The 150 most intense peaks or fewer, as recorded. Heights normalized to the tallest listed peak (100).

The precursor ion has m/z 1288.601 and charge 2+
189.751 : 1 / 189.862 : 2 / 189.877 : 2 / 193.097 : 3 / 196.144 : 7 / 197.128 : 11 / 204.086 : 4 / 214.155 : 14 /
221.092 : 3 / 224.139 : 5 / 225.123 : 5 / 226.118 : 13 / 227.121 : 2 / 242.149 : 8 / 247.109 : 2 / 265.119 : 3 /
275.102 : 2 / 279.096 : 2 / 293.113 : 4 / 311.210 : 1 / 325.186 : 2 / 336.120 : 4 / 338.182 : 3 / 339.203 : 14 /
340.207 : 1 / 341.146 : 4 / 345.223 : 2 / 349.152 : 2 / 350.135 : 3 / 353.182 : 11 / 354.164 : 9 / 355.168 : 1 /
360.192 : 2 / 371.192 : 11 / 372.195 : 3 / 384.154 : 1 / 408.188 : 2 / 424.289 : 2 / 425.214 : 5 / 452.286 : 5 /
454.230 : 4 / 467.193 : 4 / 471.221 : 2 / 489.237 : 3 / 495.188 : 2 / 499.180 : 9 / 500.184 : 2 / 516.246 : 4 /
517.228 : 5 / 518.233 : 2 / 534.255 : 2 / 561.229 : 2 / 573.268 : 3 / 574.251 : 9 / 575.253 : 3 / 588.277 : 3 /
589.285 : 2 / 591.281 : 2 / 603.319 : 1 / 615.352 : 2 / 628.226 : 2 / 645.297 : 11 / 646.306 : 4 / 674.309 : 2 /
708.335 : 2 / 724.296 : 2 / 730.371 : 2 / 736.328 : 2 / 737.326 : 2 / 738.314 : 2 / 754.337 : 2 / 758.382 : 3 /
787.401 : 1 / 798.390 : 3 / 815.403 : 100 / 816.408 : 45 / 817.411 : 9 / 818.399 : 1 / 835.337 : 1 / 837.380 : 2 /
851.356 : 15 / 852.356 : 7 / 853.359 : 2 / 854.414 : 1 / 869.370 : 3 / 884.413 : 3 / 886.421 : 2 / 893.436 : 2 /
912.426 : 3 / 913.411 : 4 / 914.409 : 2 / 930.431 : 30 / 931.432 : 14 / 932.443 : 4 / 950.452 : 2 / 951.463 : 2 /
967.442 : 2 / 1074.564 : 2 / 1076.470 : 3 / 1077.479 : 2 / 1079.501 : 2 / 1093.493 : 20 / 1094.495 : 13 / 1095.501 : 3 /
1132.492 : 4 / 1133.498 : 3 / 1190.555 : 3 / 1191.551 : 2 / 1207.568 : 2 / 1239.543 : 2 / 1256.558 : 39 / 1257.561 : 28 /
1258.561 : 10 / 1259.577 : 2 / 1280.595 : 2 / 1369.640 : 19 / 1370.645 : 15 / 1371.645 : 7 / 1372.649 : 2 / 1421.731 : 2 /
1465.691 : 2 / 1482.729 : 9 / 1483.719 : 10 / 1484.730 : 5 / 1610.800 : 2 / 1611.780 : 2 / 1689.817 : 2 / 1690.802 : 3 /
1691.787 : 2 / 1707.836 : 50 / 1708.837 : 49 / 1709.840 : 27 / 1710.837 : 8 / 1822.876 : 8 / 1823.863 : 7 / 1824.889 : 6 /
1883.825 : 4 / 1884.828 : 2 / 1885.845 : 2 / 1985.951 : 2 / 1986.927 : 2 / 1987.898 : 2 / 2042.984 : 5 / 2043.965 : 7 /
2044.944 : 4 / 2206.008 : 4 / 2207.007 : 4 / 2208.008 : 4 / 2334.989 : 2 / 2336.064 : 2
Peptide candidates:
1. QIEYGYDPQLIYYN[+0.9840]GIGYSYR - 0.99
Modifications: deamidation on N14
Formula: C121H166N26O37
Backbone bonds with an ion: 17 of 20
Protein match: Larval serum protein 1 gamma chain (Lsp1gamma, P11997)
Organism: Drosophila melanogaster
Residues whose order the peaks leave open: Q1-I2, P8-Q9, Y20-R21
Assignments: 338.182 y2, 425.214 y3, 588.277 y4, 645.297 y5, 758.382 y6, 815.403 y7, 930.431 y8, 1093.493 y9, 1256.558 y10, 1369.640 y11, 1482.729 y12, 1707.836 y14, 854.414 y14 2+, 1822.876 y15, 2206.008 y18, 242.149 b2, 371.192 b3, 534.255 b4, 591.281 b5, 754.337 b6, 869.370 b7, 1207.568 b10, 1483.719 b12, 408.188 y3-NH3, 912.426 y8-H2O, 913.411 y8-NH3, 1689.817 y14-H2O, 1690.802 y14-NH3, 224.139 b2-H2O, 225.123 b2-NH3, 353.182 b3-H2O, 354.164 b3-NH3, 516.246 b4-H2O, 517.228 b4-NH3, 573.268 b5-H2O, 574.251 b5-NH3, 736.328 b6-H2O, 851.356 b7-H2O, 1076.470 b9-H2O, 1465.691 b12-H2O, 214.155 a2, 193.097 int YG-CO, 221.092 int YG, 226.118 int PQ, 265.119 int EY-CO, 275.102 int EY-H2O, 279.096 int YD, 293.113 int EY, 336.120 int GYD, 339.203 int PQL, 341.146 int DPQ, 350.135 int EYG, 384.154 int YGY, 452.286 int PQLI, 454.230 int DPQL, 499.180 int YGYD, 615.352 int PQLIY, 227.121 int PQ iso1, 340.207 int PQL iso1, 355.168 b3-NH3 iso1, 372.195 b3 iso1, 500.184 int YGYD iso1, 518.233 b4-NH3 iso1, 575.253 b5-NH3 iso1, 589.285 y4 iso1, 646.306 y5 iso1, 816.408 y7 iso1, 817.411 y7 iso2, 852.356 b7-H2O iso1, 853.359 b7-H2O iso2, 914.409 y8-NH3 iso1, 931.432 y8 iso1, 932.443 y8 iso2, 1077.479 b9-H2O iso1, 1094.495 y9 iso1, 1095.501 y9 iso2, 1257.561 y10 iso1, 1258.561 y10 iso2, 1370.645 y11 iso1, 1371.645 y11 iso2, 1372.649 y11 iso3, 1484.730 b12 iso1, 1708.837 y14 iso1, 1709.840 y14 iso2, 1710.837 y14 iso3, 2207.007 y18 iso1, 2208.008 y18 iso2

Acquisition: The sample material stems from Drosophila melanogaster. Experimental condition: material: larval hemolymph; genotype: fat body Mgat2-V5-TurboID (Golgi-targeted); treatment: wing disc ablation. Digestion enzyme: trypsin. Fragmentation was carried out by HCD, with Q Exactive as the instrument.